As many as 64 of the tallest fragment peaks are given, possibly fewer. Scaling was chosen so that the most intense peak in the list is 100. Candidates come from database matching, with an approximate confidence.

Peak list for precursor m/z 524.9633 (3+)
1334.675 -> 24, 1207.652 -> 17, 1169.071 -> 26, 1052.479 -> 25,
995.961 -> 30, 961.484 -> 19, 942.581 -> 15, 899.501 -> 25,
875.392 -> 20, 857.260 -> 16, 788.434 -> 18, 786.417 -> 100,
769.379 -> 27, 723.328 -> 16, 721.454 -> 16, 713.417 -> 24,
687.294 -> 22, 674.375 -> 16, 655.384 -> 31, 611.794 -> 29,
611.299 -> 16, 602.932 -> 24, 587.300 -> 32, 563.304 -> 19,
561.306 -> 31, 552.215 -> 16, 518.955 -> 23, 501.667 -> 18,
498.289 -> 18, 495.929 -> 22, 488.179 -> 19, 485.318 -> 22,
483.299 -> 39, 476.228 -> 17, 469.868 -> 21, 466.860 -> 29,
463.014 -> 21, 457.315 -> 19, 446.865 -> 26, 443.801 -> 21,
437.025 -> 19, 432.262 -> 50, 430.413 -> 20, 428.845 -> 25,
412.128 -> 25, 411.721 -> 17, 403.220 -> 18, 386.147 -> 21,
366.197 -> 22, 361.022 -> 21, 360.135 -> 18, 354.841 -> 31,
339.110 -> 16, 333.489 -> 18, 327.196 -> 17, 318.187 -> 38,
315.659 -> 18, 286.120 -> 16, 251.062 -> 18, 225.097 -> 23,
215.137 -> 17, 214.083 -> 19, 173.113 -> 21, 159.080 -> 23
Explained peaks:
y3++	173.113
y4+	432.262
y5+	561.306
y6+	674.375
b5+	483.299
b8+	786.417
b9+	899.501
b7-H2O++	327.196
b8-NH3+	769.379
b10-NH3++	498.289
parent-H2O+++	518.955
Call: RAAAITSDLLESLGR - 0.75
Measured neutral mass: 1571.868 Da

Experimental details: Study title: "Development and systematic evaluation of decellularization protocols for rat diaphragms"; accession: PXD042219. Sample species: Rattus norvegicus. Protein cleavage by trypsin. The experiment used impact II as its mass spectrometer.